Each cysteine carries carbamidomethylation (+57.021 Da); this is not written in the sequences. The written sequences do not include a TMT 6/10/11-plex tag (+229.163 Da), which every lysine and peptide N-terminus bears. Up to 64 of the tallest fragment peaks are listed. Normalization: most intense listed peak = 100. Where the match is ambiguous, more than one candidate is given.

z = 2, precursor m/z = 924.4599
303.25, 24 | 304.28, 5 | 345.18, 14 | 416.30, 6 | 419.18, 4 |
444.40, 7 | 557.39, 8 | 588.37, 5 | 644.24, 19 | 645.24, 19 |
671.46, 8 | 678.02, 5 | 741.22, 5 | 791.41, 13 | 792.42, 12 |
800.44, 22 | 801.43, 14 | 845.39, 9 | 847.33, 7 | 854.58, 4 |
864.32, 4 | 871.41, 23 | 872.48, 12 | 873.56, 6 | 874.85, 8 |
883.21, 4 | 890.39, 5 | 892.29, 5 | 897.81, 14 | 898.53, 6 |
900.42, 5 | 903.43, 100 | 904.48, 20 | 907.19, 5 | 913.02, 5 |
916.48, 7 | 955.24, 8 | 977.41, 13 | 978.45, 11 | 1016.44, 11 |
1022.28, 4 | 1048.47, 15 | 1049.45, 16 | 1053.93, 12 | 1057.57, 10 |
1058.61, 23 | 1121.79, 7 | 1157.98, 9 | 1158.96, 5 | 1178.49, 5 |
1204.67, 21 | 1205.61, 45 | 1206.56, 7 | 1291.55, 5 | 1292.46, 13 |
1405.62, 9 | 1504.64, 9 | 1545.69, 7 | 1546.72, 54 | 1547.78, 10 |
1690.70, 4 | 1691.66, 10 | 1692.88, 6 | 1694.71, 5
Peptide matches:
1) DVINEAWFPEDQR (confidence 99%)
Chemical formula: C80[13C]4H123N20[15N]O26 | Precursor error: -0.0 ppm | Share of listed intensity explained: 31% | Cleavages seen: 9 of 12 | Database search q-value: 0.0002 | Protein: Proprotein convertase subtilisin/kexin type 9 (PCSK9, Q8NBP7) | Location: 422-434 | Protein's organism: Homo sapiens
Fragment annotation:
303.25, 24 [y2] | 304.28, 5 [unknown] | 345.18, 14 [b1] | 416.30, 6 [a2] | 419.18, 4 [unknown] |
444.40, 7 [b2] | 557.39, 8 [b3] | 588.37, 5 [unknown] | 644.24, 19 [y5] | 645.24, 19 [unknown] |
671.46, 8 [b4] | 678.02, 5 [unknown] | 741.22, 5 [unknown] | 791.41, 13 [y6] | 792.42, 12 [unknown] |
800.44, 22 [b5] | 801.43, 14 [b5 M+1] | 845.39, 9 [unknown] | 847.33, 7 [unknown] | 854.58, 4 [b6-NH3] |
864.32, 4 [unknown] | 871.41, 23 [b6] | 872.48, 12 [b6 M+1] | 873.56, 6 [unknown] | 874.85, 8 [unknown] |
883.21, 4 [unknown] | 890.39, 5 [unknown] | 892.29, 5 [unknown] | 897.81, 14 [unknown] | 898.53, 6 [unknown] |
900.42, 5 [unknown] | 903.43, 100 [unknown] | 904.48, 20 [unknown] | 907.19, 5 [unknown] | 913.02, 5 [unknown] |
916.48, 7 [unknown] | 955.24, 8 [unknown] | 977.41, 13 [y7] | 978.45, 11 [unknown] | 1016.44, 11 [unknown] |
1022.28, 4 [unknown] | 1048.47, 15 [y8] | 1049.45, 16 [unknown] | 1053.93, 12 [unknown] | 1057.57, 10 [b7] |
1058.61, 23 [unknown] | 1121.79, 7 [unknown] | 1157.98, 9 [unknown] | 1158.96, 5 [unknown] | 1178.49, 5 [unknown] |
1204.67, 21 [b8] | 1205.61, 45 [unknown] | 1206.56, 7 [unknown] | 1291.55, 5 [y10] | 1292.46, 13 [unknown] |
1405.62, 9 [unknown] | 1504.64, 9 [unknown] | 1545.69, 7 [b11] | 1546.72, 54 [unknown] | 1547.78, 10 [unknown] |
1690.70, 4 [unknown] | 1691.66, 10 [unknown] | 1692.88, 6 [unknown] | 1694.71, 5 [unknown]

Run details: The sample was obtained from Homo sapiens. The sample: fraction: 17. The protease here was trypsin. Fragmentation was carried out by CID, with Orbitrap Fusion Lumos as the instrument. MS2 resolution: low (0.5 m/z tolerance).